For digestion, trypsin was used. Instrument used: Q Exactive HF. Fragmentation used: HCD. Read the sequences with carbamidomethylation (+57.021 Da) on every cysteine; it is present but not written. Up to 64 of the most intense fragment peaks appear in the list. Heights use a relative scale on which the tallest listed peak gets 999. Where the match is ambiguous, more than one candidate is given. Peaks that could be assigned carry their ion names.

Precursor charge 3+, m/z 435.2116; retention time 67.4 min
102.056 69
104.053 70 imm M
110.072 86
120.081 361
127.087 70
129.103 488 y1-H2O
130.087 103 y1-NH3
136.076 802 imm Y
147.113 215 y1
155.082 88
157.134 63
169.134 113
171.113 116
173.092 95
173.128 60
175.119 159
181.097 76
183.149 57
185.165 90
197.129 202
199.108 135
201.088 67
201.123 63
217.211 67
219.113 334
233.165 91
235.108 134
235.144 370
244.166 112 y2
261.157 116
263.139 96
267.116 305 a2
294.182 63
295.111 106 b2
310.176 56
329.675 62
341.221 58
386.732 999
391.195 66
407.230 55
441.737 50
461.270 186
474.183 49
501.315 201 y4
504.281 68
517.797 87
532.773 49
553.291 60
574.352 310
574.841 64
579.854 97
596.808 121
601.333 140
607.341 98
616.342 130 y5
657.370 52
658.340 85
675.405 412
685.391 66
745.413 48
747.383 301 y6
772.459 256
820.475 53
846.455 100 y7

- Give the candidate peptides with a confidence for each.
  YMYVMDTRPK (0.99)

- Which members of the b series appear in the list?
  b2.

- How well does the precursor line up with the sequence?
  The calculated value is m/z 435.2106, and the resulting error is +2.2 ppm.

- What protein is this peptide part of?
  Phosphatidylinositol-3,5-bisphosphate 3-phosphatase MTMR6 (MTMR6, Q9Y217), residues 233 to 242.